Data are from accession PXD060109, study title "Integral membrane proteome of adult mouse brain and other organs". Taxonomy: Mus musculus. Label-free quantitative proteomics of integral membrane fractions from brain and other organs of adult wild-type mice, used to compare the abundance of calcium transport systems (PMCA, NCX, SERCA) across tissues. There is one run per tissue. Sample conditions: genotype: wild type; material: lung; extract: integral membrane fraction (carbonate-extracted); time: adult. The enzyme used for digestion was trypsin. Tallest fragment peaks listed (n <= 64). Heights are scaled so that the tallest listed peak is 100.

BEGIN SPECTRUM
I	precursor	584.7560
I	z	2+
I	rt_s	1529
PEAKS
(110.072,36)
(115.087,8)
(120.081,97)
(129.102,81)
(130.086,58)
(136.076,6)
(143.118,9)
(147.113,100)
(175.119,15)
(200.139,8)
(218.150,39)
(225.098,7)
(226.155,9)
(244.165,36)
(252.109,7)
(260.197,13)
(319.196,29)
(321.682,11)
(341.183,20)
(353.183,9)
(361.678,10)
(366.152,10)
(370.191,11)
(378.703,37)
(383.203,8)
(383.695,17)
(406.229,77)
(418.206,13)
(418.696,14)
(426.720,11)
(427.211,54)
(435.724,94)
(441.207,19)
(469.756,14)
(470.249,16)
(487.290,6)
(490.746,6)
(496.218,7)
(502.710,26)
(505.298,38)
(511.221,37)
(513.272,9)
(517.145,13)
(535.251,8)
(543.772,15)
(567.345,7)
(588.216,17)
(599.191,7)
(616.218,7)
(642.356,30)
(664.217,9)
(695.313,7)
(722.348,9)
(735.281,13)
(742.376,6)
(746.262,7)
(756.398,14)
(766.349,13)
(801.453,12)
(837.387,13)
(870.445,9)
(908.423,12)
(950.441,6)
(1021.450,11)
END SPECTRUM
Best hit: FC[Trioxidation]NNHVSTAK, good
Mods: trioxidation on C2 | Monoisotopic mass: 1167.4979 Da | Precursor error: -0.4 ppm | Matched intensity: 69% | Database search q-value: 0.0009 | Neutral mass: 1167.497 Da
What each peak is: {"110.07": "imm. H", "120.08": "imm. F", "129.10": "y1-H2O", "130.09": "y1-NH3", "147.11": "y1", "200.14": "y2-H2O", "218.15": "y2", "252.11": "NH internal", "319.20": "y3", "321.68": "y6²⁺", "366.15": "NNH internal", "370.19": "y7-NH3²⁺", "378.70": "y7²⁺", "406.23": "y4", "426.72": "y8-H2O²⁺", "427.21": "y8-NH3²⁺", "435.72": "y8²⁺", "487.29": "y5-H2O", "502.71": "y9-NH3²⁺", "505.30": "y5", "511.22": "y9²⁺", "517.15": "C[Trioxidation]NNH internal", "642.36": "y6", "664.22": "b5", "746.26": "b6-NH3", "756.40": "y7", "870.45": "y8"}